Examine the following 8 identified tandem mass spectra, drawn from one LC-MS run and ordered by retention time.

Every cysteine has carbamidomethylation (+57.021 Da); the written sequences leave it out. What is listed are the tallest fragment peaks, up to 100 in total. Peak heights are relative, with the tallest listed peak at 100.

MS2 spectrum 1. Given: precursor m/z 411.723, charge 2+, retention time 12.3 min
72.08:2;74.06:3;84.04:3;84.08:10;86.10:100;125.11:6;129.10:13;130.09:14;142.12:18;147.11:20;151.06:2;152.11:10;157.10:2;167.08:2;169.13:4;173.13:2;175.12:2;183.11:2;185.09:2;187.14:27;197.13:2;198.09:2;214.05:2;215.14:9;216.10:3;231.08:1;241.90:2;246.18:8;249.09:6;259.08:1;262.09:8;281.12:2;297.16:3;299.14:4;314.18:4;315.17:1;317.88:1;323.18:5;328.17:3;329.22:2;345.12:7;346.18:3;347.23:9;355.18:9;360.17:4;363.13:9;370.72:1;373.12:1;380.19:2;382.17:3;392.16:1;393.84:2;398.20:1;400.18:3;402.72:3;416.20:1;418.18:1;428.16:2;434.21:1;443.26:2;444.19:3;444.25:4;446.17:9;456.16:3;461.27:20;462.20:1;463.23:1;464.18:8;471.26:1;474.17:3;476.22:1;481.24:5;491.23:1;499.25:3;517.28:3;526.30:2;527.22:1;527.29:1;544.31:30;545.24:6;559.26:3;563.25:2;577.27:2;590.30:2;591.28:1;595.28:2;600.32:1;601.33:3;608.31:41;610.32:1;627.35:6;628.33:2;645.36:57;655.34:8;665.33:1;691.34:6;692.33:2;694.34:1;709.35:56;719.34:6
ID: LTM(ox)NTVK [0.99]
PTMs: oxidation on M3 | Bond coverage: 6 of 6 | Stretches of unproven order: none
Interpreted peaks:
- 72.08: immonium V
- 74.06: immonium T
- 84.08: immonium K-NH3
- 86.10: immonium L/I
- 129.10: y1-H2O
- 130.09: y1-NH3
- 147.11: y1
- 187.14: a2
- 197.13: b2-H2O
- 198.09: internal NT-H2O
- 215.14: b2
- 216.10: internal NT
- 231.08: internal TM(ox)-H2O
- 246.18: y2
- 249.09: internal TM(ox)
- 262.09: internal M(ox)N
- 297.16: internal NTV-H2O
- 315.17: internal NTV
- 323.18: y6-CH4SO++
- 329.22: y3-H2O
- 345.12: internal TM(ox)N-H2O
- 346.18: y6-H2O++
- 347.23: y3
- 355.18: y6++
- 363.13: internal TM(ox)N
- 402.72: parent-H2O++
- 443.26: y4-H2O
- 444.25: y4-NH3
- 461.27: y4
- 462.20: internal M(ox)NTV
- 464.18: internal TM(ox)NT
- 476.22: b4
- 544.31: y5-CH4SO
- 559.26: b5-H2O
- 577.27: b5
- 590.30: y5-H2O
- 591.28: y5-NH3
- 608.31: y5
- 645.36: y6-CH4SO
- 691.34: y6-H2O
- 692.33: y6-NH3
- 709.35: y6

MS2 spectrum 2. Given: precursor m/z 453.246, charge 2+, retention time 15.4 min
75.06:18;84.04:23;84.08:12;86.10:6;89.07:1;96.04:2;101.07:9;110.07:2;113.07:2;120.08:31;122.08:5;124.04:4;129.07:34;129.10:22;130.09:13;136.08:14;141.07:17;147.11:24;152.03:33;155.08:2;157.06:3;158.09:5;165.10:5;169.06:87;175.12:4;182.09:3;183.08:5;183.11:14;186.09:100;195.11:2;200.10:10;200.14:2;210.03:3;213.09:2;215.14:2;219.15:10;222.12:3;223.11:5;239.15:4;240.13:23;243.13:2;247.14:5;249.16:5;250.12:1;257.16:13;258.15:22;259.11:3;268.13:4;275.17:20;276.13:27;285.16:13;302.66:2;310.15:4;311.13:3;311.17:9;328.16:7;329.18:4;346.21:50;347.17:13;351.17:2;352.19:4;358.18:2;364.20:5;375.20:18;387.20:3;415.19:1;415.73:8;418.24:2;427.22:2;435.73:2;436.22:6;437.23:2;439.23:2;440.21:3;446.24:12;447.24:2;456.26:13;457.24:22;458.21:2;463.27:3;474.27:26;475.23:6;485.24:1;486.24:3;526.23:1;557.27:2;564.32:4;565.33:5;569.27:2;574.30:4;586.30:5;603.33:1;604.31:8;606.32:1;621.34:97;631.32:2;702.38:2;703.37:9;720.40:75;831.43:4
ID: GQVFQAQK [0.99]
PTMs: none | Bond coverage: 6 of 7 | Stretches of unproven order: G1-Q2
Interpreted peaks:
- 84.04: immonium Q-NH3
- 84.08: immonium K-NH3
- 101.07: immonium Q
- 120.08: immonium F
- 129.10: y1-H2O
- 130.09: y1-NH3
- 147.11: y1
- 158.09: a2
- 169.06: b2-NH3
- 186.09: b2
- 200.10: internal QA
- 219.15: internal VF-CO
- 247.14: internal VF
- 257.16: a3
- 258.15: y2-NH3
- 268.13: b3-NH3
- 275.17: y2
- 276.13: internal FQ
- 285.16: b3
- 302.66: y5-NH3++
- 311.17: y5++
- 328.16: internal QAQ
- 329.18: y3-NH3
- 346.21: y3
- 347.17: internal FQA
- 352.19: y6-NH3++
- 375.20: internal QVF
- 415.19: b4-NH3
- 446.24: internal VFQA
- 456.26: y4-H2O
- 457.24: y4-NH3
- 474.27: y4
- 475.23: internal FQAQ
- 603.33: a6
- 604.31: y5-NH3
- 621.34: y5
- 631.32: b6
- 703.37: y6-NH3
- 720.40: y6
- 831.43: y7-NH3

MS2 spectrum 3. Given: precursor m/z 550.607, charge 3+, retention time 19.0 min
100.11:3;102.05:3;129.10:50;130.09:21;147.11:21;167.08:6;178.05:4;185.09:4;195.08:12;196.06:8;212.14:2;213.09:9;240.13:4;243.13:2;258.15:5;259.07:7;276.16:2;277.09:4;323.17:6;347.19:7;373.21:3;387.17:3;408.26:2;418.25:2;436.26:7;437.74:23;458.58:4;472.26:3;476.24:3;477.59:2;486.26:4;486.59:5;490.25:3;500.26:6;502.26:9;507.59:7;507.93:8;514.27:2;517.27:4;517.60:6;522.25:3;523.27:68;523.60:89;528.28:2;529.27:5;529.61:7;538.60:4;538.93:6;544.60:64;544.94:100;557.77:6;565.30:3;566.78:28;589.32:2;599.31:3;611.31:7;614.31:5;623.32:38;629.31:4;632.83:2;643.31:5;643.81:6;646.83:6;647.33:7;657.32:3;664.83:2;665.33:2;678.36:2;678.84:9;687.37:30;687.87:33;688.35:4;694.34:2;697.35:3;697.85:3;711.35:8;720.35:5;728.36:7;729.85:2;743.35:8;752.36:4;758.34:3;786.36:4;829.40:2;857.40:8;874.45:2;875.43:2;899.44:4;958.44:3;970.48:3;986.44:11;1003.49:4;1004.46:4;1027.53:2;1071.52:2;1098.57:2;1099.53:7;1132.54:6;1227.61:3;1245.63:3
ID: EM(ox)KIEEERIEAEK [0.99]
PTMs: oxidation on M2 | Bond coverage: 12 of 12 | Stretches of unproven order: none
Interpreted peaks:
- 102.05: a1
- 129.10: y1-H2O
- 130.09: y1-NH3
- 147.11: y1
- 213.09: b2-CH4SO
- 243.13: internal IE
- 258.15: y2-H2O
- 259.07: b2-H2O
- 276.16: y2
- 277.09: b2
- 347.19: y3
- 373.21: y6++
- 387.17: b3-H2O
- 437.74: y7++
- 458.58: y11+++
- 476.24: y4
- 500.26: b4-H2O
- 502.26: y8++
- 507.59: y12+++
- 507.93: y12+++ M+1
- 522.25: b8-H2O++
- 528.28: internal EERI
- 529.27: parent-CH4SO+++
- 529.61: parent-CH4SO+++ M+1
- 544.60: parent-H2O+++
- 544.94: parent-NH3+++
- 557.77: y9-H2O++
- 566.78: y9++
- 589.32: y5
- 614.31: y10-H2O++
- 623.32: y10++
- 643.31: b10-H2O++
- 643.81: b10-H2O++ M+1
- 678.36: y11-H2O++
- 687.37: y11++
- 687.87: y11++ M+1
- 743.35: b12-H2O++
- 752.36: b12++
- 758.34: b6-H2O
- 1132.54: y9
- 1227.61: y10-H2O
- 1245.63: y10

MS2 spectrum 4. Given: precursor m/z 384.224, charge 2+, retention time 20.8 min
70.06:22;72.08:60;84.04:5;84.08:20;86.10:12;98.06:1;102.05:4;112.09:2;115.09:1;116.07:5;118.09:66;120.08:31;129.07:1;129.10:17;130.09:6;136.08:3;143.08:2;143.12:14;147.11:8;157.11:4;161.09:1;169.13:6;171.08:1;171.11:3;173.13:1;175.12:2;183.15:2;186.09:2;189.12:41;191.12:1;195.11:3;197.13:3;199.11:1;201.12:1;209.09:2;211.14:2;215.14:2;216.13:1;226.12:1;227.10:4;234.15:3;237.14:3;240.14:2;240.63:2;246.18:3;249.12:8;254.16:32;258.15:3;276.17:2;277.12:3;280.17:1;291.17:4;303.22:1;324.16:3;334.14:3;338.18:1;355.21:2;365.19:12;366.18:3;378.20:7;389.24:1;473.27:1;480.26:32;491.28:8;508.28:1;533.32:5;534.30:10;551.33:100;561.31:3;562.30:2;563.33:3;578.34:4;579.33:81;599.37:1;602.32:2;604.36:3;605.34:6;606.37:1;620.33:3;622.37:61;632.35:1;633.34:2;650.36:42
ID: RPEPVAV [0.90]
PTMs: none | Bond coverage: 4 of 6 | Stretches of unproven order: R1-P2, E3-P4
Interpreted peaks:
- 70.06: immonium P
- 72.08: immonium V
- 84.04: immonium E-H2O
- 102.05: immonium E
- 112.09: immonium R-NH3
- 118.09: y1
- 169.13: internal PV-CO
- 171.11: y2-H2O
- 189.12: y2
- 197.13: internal PV
- 199.11: internal PE-CO
- 209.09: internal PE-H2O
- 227.10: internal PE
- 237.14: b2-NH3
- 240.63: b4++
- 254.16: b2
- 324.16: internal PEP
- 355.21: a3
- 365.19: b3-H2O
- 366.18: b3-NH3
- 480.26: b4
- 551.33: a5
- 561.31: b5-H2O
- 562.30: b5-NH3
- 579.33: b5
- 622.37: a6
- 632.35: b6-H2O
- 633.34: b6-NH3
- 650.36: b6

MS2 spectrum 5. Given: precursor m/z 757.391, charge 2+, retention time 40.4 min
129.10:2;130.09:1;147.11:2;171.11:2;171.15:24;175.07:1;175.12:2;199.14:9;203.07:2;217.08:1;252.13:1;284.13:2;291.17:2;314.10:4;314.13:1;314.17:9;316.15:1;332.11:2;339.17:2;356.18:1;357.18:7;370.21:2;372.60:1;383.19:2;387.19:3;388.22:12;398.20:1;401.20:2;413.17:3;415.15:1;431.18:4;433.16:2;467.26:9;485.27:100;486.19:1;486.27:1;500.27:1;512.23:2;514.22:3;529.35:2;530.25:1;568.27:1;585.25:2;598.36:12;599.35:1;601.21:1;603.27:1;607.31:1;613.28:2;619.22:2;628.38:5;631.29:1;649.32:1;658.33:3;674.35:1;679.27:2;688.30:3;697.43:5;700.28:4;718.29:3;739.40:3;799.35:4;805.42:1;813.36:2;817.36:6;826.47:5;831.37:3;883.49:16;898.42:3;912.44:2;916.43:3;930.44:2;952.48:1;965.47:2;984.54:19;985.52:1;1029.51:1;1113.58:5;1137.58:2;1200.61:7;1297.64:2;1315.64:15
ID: VVDSETGEVLPPGSK [0.99]
PTMs: none | Bond coverage: 12 of 14 | Stretches of unproven order: G13-S14
Interpreted peaks:
- 129.10: y1-H2O
- 130.09: y1-NH3
- 147.11: y1
- 171.15: a2
- 175.07: internal DS-CO
- 199.14: b2
- 203.07: internal DS
- 217.08: internal SE
- 252.13: internal PPG
- 291.17: y3
- 314.10: internal DSE-H2O
- 314.17: b3
- 332.11: internal DSE
- 339.17: internal PPGS
- 370.21: y4-H2O
- 383.19: b4-H2O
- 387.19: internal TGEV
- 388.22: y4
- 401.20: b4
- 431.18: internal VDSE
- 433.16: internal DSET
- 467.26: y5-H2O
- 485.27: y5
- 512.23: b5-H2O
- 530.25: b5
- 598.36: y6
- 613.28: b6-H2O
- 631.29: b6
- 649.32: y13-H2O++
- 697.43: y7
- 799.35: b8-H2O
- 817.36: b8
- 826.47: y8
- 883.49: y9
- 898.42: b9-H2O
- 916.43: b9
- 984.54: y10
- 1029.51: b10
- 1113.58: y11
- 1200.61: y12
- 1297.64: y13-H2O
- 1315.64: y13

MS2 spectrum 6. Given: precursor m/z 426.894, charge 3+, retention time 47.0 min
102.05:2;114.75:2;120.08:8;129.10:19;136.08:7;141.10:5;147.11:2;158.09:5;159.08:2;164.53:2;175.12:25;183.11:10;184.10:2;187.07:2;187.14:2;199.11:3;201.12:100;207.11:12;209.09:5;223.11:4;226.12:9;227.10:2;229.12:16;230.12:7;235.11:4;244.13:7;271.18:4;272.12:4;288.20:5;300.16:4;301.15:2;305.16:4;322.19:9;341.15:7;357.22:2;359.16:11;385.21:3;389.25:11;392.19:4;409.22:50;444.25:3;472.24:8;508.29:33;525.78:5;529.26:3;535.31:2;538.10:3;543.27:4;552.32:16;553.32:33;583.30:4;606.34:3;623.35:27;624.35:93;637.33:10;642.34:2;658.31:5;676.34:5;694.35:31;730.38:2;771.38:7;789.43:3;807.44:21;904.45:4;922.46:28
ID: IDKDLGEVSFR [0.99]
PTMs: none | Bond coverage: 10 of 10 | Stretches of unproven order: none
Interpreted peaks:
- 102.05: immonium E
- 120.08: immonium F
- 158.09: y1-NH3
- 159.08: internal GE-CO
- 175.12: y1
- 187.07: internal GE
- 201.12: a2
- 207.11: internal SF-CO
- 229.12: b2
- 235.11: internal SF
- 244.13: internal DK
- 305.16: y2-NH3
- 322.19: y2
- 359.16: internal DKD
- 392.19: y3-NH3
- 409.22: y3
- 444.25: a4
- 472.24: b4
- 508.29: y4
- 525.78: y9++
- 583.30: y10++
- 637.33: y5
- 676.34: y6-H2O
- 694.35: y6
- 771.38: b7
- 789.43: y7-H2O
- 807.44: y7
- 904.45: y8-H2O
- 922.46: y8
Probable second peptide in the scan: DLAYTLR (2+, m/z 426.23): y2 288.20, b3 300.16, y3 389.25, y4 552.32, y5 623.35

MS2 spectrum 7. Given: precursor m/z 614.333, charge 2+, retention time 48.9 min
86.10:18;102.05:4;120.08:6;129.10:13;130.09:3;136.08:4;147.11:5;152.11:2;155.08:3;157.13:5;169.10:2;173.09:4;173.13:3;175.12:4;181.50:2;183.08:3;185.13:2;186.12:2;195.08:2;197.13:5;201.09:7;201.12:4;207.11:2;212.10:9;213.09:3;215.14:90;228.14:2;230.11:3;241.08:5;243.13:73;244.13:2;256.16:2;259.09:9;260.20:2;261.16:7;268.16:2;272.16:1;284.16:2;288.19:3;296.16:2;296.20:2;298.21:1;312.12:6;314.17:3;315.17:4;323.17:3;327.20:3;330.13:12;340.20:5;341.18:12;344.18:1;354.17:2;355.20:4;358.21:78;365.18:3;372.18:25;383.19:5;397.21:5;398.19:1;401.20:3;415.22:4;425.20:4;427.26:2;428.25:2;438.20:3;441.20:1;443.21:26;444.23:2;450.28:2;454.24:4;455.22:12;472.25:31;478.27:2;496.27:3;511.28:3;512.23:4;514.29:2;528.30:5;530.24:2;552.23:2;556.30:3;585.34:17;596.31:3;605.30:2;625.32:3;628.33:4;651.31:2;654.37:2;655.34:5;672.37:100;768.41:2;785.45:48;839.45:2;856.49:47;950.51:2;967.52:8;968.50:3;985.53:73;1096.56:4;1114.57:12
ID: LEEAISLNPNK [0.99]
PTMs: none | Bond coverage: 10 of 10 | Stretches of unproven order: none
Interpreted peaks:
- 86.10: immonium L/I
- 102.05: immonium E
- 129.10: y1-H2O
- 130.09: y1-NH3
- 147.11: y1
- 157.13: internal AI-CO
- 173.09: internal EA-CO
- 173.13: internal IS-CO
- 183.08: internal EA-H2O
- 185.13: internal AI
- 201.09: internal EA
- 201.12: internal IS
- 212.10: internal NP
- 215.14: a2
- 228.14: internal LN
- 241.08: internal EE-H2O
- 243.13: b2
- 244.13: y2-NH3
- 259.09: internal EE
- 261.16: y2
- 272.16: internal AIS
- 296.16: internal EAI-H2O
- 312.12: internal EEA-H2O
- 314.17: internal EAI
- 315.17: internal SLN
- 330.13: internal EEA
- 340.20: y3-H2O
- 341.18: y3-NH3
- 344.18: a3
- 354.17: b3-H2O
- 358.21: y3
- 372.18: b3
- 401.20: internal EAIS
- 415.22: a4
- 425.20: b4-H2O
- 428.25: internal ISLN
- 443.21: b4
- 454.24: y4-H2O
- 455.22: y4-NH3
- 472.25: y4
- 528.30: a5
- 556.30: b5
- 585.34: y5
- 625.32: b6-H2O
- 655.34: y6-NH3
- 672.37: y6
- 785.45: y7
- 856.49: y8
- 968.50: y9-NH3
- 985.53: y9
- 1096.56: y10-H2O
- 1114.57: y10

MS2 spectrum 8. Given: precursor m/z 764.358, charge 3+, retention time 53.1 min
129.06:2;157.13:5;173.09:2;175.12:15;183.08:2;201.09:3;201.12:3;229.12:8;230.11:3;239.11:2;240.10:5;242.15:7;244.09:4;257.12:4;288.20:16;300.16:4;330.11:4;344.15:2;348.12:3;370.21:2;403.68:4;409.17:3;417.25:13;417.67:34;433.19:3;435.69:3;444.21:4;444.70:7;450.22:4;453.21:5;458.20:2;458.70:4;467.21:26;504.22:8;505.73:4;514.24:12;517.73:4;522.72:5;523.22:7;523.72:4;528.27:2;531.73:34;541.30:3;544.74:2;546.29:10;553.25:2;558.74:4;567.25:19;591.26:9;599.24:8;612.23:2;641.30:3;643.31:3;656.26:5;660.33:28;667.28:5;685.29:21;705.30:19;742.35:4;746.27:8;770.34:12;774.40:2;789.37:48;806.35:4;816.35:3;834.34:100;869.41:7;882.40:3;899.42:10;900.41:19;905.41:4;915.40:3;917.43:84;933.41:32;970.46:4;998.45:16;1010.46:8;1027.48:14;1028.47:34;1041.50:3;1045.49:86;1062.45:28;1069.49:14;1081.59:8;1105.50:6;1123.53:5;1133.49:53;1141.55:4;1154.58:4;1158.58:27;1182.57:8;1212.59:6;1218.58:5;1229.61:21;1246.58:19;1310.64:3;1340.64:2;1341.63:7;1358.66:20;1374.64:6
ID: RM(ox)EASNEVEALQQENEELR [0.99]
PTMs: oxidation on M2 | Bond coverage: 16 of 18 | Stretches of unproven order: R1-E3
Interpreted peaks:
- 173.09: internal EA-CO
- 175.12: y1
- 183.08: internal EA-H2O
- 201.09: internal EA
- 201.12: internal EV-CO
- 229.12: internal EV
- 242.15: internal LQ
- 244.09: internal NE
- 257.12: internal QQ
- 288.20: y2
- 300.16: internal VEA
- 330.11: internal M(ox)EA-H2O
- 344.15: b6-H2O++
- 348.12: internal M(ox)EA
- 370.21: internal LQQ
- 409.17: b7-NH3++
- 417.25: y3
- 417.67: b7++
- 433.19: b3
- 450.22: y7-H2O++
- 458.20: b8-H2O++
- 458.70: b8-NH3++
- 467.21: b8++
- 504.22: b4
- 514.24: y8-H2O++
- 522.72: b9-H2O++
- 528.27: y4-H2O
- 531.73: b9++
- 546.29: y4
- 558.74: b10-NH3++
- 567.25: b10++
- 591.26: b5
- 641.30: b6-CH4SO
- 643.31: y5-NH3
- 660.33: y5
- 705.30: b6
- 770.34: b7-CH4SO
- 789.37: y6
- 806.35: a7
- 834.34: b7
- 869.41: b8-CH4SO
- 899.42: y7-H2O
- 900.41: y7-NH3
- 905.41: a8
- 915.40: b8-H2O
- 917.43: y7
- 933.41: b8
- 998.45: b9-CH4SO
- 1027.48: y8-H2O
- 1028.47: y8-NH3
- 1045.49: y8
- 1062.45: b9
- 1069.49: b10-CH4SO
- 1105.50: a10
- 1133.49: b10
- 1141.55: y9-NH3
- 1158.58: y9
- 1182.57: b11-CH4SO
- 1212.59: y10-NH3
- 1218.58: a11
- 1229.61: y10
- 1246.58: b11
- 1310.64: b12-CH4SO
- 1340.64: y11-H2O
- 1341.63: y11-NH3
- 1358.66: y11
- 1374.64: b12

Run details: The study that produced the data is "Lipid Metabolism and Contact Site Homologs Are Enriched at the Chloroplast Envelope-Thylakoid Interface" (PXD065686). The sample is from Lathyrus oleraceus. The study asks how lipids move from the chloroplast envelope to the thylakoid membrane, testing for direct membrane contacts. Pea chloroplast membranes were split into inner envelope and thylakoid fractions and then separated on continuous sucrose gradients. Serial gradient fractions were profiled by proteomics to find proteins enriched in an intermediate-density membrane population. Experimental condition: material: chloroplast membrane fraction; extract: sucrose gradient membrane fraction, in-gel tryptic digest. The proteins underwent trypsin digestion. Analysis was carried out on Orbitrap Eclipse.